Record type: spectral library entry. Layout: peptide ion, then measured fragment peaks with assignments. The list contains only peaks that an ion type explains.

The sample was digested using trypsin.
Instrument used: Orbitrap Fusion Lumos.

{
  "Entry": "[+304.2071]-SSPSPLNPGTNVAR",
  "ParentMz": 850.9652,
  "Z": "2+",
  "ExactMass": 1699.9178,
  "peaks": [[175.118, 15, "y(1)+"], [305.215, 10, "cleaved tag"], [364.250, 12, "a(1)+"], [370.171, 12, "int. NPGT"], [392.246, 54, "b(1)+"], [442.242, 6, "y(4)-NH3+"], [451.281, 16, "a(2)+"], [461.268, 8, "b(2)-H2O+"], [479.278, 61, "b(2)+"], [560.317, 5, "y(5)+"], [635.368, 7, "a(4)+"], [645.351, 7, "b(4)-H2O+"], [663.361, 44, "b(4)+"], [697.360, 21, "y(7)-NH3+"], [714.388, 86, "y(7)+"], [811.409, 12, "y(8)-NH3+"], [828.439, 28, "y(8)+"], [841.958, 21, "parent-H2O++"], [842.455, 25, "parent-NH3++"], [845.505, 14, "a(6)+"], [873.497, 16, "b(6)+"], [941.518, 7, "y(9)+"], [959.542, 8, "a(7)+"], [987.543, 70, "b(7)+"], [1038.566, 54, "y(10)+"], [1125.599, 11, "y(11)+"], [1205.624, 8, "y(12)-NH3+"], [1222.651, 100, "y(12)+"], [1309.680, 51, "y(13)+"]]
}
Estimated confidence: firm

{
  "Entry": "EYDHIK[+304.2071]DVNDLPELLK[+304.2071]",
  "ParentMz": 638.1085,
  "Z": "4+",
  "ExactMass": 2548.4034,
  "peaks": [[110.071, 5, "immonium H"], [199.107, 7, "int. PE-CO"], [225.098, 1, "int. DH-CO"], [227.102, 27, "int. PE"], [230.077, 3, "int. ND"], [253.093, 2, "int. DH"], [265.118, 2, "a(2)+"], [282.705, 5, "y(2)++"], [305.214, 6, "cleaved tag"], [329.146, 1, "int. DVN"], [340.186, 15, "int. LPE"], [343.161, 2, "int. NDL"], [443.290, 3, "y(5)-H2O++"], [451.320, 100, "y(1)+"], [452.294, 7, "y(5)++"], [527.189, 7, "b(4)-H2O+"], [536.791, 10, "b(6)-H2O++"], [545.198, 12, "b(4)+"], [545.795, 8, "b(6)++"], [564.404, 63, "y(2)+"], [594.304, 24, "b(7)-H2O++"], [603.309, 18, "b(7)++"], [643.839, 9, "b(8)-H2O++"], [652.843, 13, "b(8)++"], [658.283, 8, "b(5)+"], [677.488, 22, "y(3)+"], [700.858, 6, "b(9)-H2O++"], [709.867, 8, "b(9)++"], [758.373, 29, "b(10)-H2O++"], [767.378, 68, "b(10)++"], [806.530, 9, "y(4)+"], [814.915, 7, "b(11)-H2O++"], [815.414, 10, "b(11)-NH3++"], [823.920, 32, "b(11)++"], [903.583, 9, "y(5)+"], [927.961, 3, "b(13)-H2O++"], [936.968, 11, "b(13)++"], [1090.586, 1, "b(6)+"], [1205.616, 1, "b(7)+"]]
}
Estimated confidence: firm

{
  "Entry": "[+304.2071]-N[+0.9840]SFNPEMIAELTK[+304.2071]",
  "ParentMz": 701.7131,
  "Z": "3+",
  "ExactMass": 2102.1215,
  "peaks": [[199.107, 8, "int. PE-CO"], [201.086, 5, "int. AE"], [215.138, 3, "int. LT"], [227.102, 34, "int. PE"], [262.117, 2, "int. FN"], [305.214, 5, "cleaved tag"], [314.171, 2, "int. IAE"], [358.142, 9, "int. PEM"], [420.240, 9, "b(1)+"], [451.318, 44, "y(1)+"], [507.272, 7, "b(2)+"], [552.366, 59, "y(2)+"], [654.339, 12, "b(3)+"], [665.450, 28, "y(3)+"], [740.390, 5, "a(4)+"], [768.382, 100, "b(4)+"], [776.485, 3, "y(4)-H2O+"], [794.493, 20, "y(4)+"], [865.527, 12, "y(5)+"], [978.614, 2, "y(6)+"], [994.477, 29, "b(6)+"], [1125.521, 21, "b(7)+"]]
}
Estimated confidence: firm

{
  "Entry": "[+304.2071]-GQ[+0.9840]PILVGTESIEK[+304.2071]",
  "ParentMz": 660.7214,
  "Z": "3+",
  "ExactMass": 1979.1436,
  "peaks": [[305.213, 9, "cleaved tag"], [451.319, 52, "y(1)+"], [491.277, 36, "b(2)+"], [562.352, 6, "y(2)-H2O+"], [580.362, 77, "y(2)+"], [588.330, 14, "b(3)+"], [693.444, 19, "y(3)+"], [701.414, 100, "b(4)+"], [780.476, 28, "y(4)+"], [814.496, 60, "b(5)+"], [913.568, 24, "b(6)+"], [970.596, 9, "b(7)+"]]
}
Estimated confidence: firm

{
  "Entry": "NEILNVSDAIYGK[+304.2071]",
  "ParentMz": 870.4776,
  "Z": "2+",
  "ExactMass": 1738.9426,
  "peaks": [[216.097, 14, "a(2)+"], [228.133, 12, "int. LN"], [244.092, 49, "b(2)+"], [305.214, 11, "cleaved tag"], [357.176, 61, "b(3)+"], [451.319, 29, "y(1)+"], [508.341, 56, "y(2)+"], [671.404, 100, "y(3)+"], [683.370, 18, "b(6)+"], [784.489, 30, "y(4)+"], [855.526, 25, "y(5)+"], [970.549, 14, "y(6)+"], [1057.583, 50, "y(7)+"], [1156.657, 12, "y(8)+"], [1270.692, 19, "y(9)+"]]
}
Estimated confidence: firm